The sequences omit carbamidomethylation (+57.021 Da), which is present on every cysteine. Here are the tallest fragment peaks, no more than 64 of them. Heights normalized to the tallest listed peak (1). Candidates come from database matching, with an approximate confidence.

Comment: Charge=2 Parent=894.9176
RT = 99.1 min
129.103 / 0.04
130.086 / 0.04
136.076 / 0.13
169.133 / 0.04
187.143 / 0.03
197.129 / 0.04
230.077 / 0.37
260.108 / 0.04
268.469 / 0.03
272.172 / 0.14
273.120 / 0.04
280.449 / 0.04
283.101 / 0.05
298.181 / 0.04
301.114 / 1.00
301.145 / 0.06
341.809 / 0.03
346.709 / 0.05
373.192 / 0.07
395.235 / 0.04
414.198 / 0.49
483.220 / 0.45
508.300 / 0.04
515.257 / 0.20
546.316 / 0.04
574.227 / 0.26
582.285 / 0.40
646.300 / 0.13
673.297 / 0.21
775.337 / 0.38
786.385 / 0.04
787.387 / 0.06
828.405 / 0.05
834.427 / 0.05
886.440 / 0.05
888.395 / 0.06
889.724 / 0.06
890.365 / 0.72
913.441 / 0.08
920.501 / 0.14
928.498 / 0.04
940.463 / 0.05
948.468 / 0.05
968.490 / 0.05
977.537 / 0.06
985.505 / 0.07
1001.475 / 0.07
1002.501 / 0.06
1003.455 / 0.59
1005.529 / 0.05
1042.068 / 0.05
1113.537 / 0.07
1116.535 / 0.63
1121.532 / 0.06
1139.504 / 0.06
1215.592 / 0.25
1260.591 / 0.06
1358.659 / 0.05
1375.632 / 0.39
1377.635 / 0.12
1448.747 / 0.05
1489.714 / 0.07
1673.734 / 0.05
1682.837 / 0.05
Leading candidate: [Carbamyl]-DAALCVLIDEMNERP (almost certain)
Molecular formula: C73H121N21O27S2 | Precursor mass error: +1.4 ppm | Matched intensity: 65% | Bonds covered: 11 of 14 | From protein: Mediator of RNA polymerase II transcription subunit 7 (MED7, O43513) | Residues: 219-233 | Measured neutral mass: 1787.821 Da
What each peak is:
129.103 / 0.04 "?"
130.086 / 0.04 "?"
136.076 / 0.13 "?"
169.133 / 0.04 "?"
187.143 / 0.03 "?"
197.129 / 0.04 "?"
230.077 / 0.37 "b2"
260.108 / 0.04 "int CV"
268.469 / 0.03 "?"
272.172 / 0.14 "y2"
273.120 / 0.04 "a3"
280.449 / 0.04 "?"
283.101 / 0.05 "b3-H2O"
298.181 / 0.04 "?"
301.114 / 1.00 "b3"
301.145 / 0.06 "?"
341.809 / 0.03 "?"
346.709 / 0.05 "?"
373.192 / 0.07 "int LCV"
395.235 / 0.04 "?"
414.198 / 0.49 "b4"
483.220 / 0.45 "?"
508.300 / 0.04 "?"
515.257 / 0.20 "y4"
546.316 / 0.04 "?"
574.227 / 0.26 "b5"
582.285 / 0.40 "?"
646.300 / 0.13 "y5"
673.297 / 0.21 "b6"
775.337 / 0.38 "y6"
786.385 / 0.04 "b7"
787.387 / 0.06 "?"
828.405 / 0.05 "?"
834.427 / 0.05 "?"
886.440 / 0.05 "?"
888.395 / 0.06 "?"
889.724 / 0.06 "?"
890.365 / 0.72 "y7"
913.441 / 0.08 "?"
920.501 / 0.14 "?"
928.498 / 0.04 "?"
940.463 / 0.05 "?"
948.468 / 0.05 "?"
968.490 / 0.05 "?"
977.537 / 0.06 "?"
985.505 / 0.07 "?"
1001.475 / 0.07 "?"
1002.501 / 0.06 "?"
1003.455 / 0.59 "y8"
1005.529 / 0.05 "?"
1042.068 / 0.05 "?"
1113.537 / 0.07 "?"
1116.535 / 0.63 "y9"
1121.532 / 0.06 "?"
1139.504 / 0.06 "?"
1215.592 / 0.25 "y10"
1260.591 / 0.06 "?"
1358.659 / 0.05 "?"
1375.632 / 0.39 "y11"
1377.635 / 0.12 "?"
1448.747 / 0.05 "?"
1489.714 / 0.07 "?"
1673.734 / 0.05 "?"
1682.837 / 0.05 "?"

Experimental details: Derived from Homo sapiens. The sample: strain: U2OS; treatment: hydroxyurea; time: 24 h; extract: His10-SUMO-2 conjugate purification (denaturing). Which fragmentation method? HCD.